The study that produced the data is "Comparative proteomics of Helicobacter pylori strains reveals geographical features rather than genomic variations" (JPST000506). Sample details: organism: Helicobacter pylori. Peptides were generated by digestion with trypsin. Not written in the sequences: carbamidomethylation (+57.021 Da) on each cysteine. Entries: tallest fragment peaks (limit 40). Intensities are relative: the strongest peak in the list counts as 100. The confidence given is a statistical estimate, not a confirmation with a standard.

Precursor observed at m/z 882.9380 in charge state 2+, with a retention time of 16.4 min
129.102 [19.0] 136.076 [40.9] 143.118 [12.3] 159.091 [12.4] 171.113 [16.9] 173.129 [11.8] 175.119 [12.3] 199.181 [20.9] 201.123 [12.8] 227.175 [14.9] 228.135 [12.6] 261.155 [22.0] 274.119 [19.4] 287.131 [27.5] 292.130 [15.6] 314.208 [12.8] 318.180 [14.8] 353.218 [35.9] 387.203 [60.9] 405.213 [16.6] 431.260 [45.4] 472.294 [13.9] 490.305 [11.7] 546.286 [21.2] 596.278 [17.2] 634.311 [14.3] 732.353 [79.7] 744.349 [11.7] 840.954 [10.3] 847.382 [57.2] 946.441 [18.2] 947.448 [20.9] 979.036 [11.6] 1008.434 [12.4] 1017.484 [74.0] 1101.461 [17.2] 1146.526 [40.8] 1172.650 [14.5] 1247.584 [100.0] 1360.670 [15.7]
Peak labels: 1247.584 [y12], 732.353 [y7], 1017.484 [y10], 387.203 [b4-H2O], 847.382 [y8], 431.260 [y4], 1146.526 [y11], 261.155 [y2], 546.286 [y5], 947.448 [y9 iso1], 274.119 [internal GFS-H2O], 129.102 [y1-H2O], 946.441 [y9], 171.113 [b2], 405.213 [b4], 1360.670 [y13], 292.130 [internal GFS], 318.180 [b3], 201.123 [internal SI], 228.135 [internal LN], 143.118 [a2], 173.129 [internal SI-CO]
Putative peptide: LGFSITEAVDGEDGLNK - secure, 99%
Elemental formula: C76H121N19O29
Precursor mass error: +2.1 ppm
Share of listed intensity explained: 69%
Backbone bonds with an ion: 12 of 16
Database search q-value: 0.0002
Protein match: Chemotaxis protein CheV3 (cheV3, O25154)
Measured neutral mass: 1763.861 Da